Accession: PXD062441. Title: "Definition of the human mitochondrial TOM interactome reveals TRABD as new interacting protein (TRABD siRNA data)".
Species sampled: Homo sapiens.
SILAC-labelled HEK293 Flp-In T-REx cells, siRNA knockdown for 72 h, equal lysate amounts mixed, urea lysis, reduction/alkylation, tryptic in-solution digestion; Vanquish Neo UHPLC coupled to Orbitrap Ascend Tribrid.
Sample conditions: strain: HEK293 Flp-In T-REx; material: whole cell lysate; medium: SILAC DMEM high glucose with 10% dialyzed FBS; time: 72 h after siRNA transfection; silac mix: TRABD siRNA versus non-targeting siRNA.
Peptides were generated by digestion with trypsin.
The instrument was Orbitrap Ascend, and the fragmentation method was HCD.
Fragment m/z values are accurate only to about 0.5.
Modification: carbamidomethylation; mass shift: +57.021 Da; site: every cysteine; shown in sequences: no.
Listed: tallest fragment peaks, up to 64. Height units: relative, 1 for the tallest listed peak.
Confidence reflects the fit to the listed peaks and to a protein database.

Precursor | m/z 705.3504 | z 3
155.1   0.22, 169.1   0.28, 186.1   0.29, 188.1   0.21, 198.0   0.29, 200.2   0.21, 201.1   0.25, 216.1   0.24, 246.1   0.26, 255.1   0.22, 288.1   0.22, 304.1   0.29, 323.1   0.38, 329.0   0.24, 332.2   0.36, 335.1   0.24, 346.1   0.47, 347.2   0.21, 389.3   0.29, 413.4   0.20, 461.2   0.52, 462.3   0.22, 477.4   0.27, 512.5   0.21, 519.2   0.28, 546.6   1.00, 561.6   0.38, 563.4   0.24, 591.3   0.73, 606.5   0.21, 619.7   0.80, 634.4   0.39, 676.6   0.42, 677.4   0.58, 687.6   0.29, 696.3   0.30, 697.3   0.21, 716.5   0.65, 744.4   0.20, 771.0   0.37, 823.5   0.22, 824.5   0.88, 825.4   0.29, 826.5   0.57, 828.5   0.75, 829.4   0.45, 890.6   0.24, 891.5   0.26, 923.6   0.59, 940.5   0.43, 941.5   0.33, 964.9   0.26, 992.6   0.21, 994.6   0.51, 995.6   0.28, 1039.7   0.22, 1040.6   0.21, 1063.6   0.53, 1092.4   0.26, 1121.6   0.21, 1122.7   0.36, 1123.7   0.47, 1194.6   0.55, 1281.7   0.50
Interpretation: ANCIDSTASAEAVFASEVK[+8.0142]K[+8.0142] - 99%
Chemical formula: C76[13C]12H144N20[15N]4O33S
Theoretical neutral mass: 2113.0332 Da
Share of listed intensity explained: 35%
Cleavages seen: 14 of 19
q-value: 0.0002
From protein: rRNA 2'-O-methyltransferase fibrillarin (FBL, P22087)
Residues: 266-285
Organism: Homo sapiens
Observed mass: 2113.029 Da
Fragment matches: y1 155.1 | b2-NH3 169.1 | b2 186.1 | b3-NH3 329.0 | b3 346.1 | y4 519.2 | y5 606.5 | y6 677.4 | y15++ 771.0 | y7 824.5 | y7 M+1 825.4 | y16++ 828.5 | y8 923.6 | y18++ 964.9 | y9 994.6 | y9 M+1 995.6 | y10 1123.7 | y11 1194.6 | y12 1281.7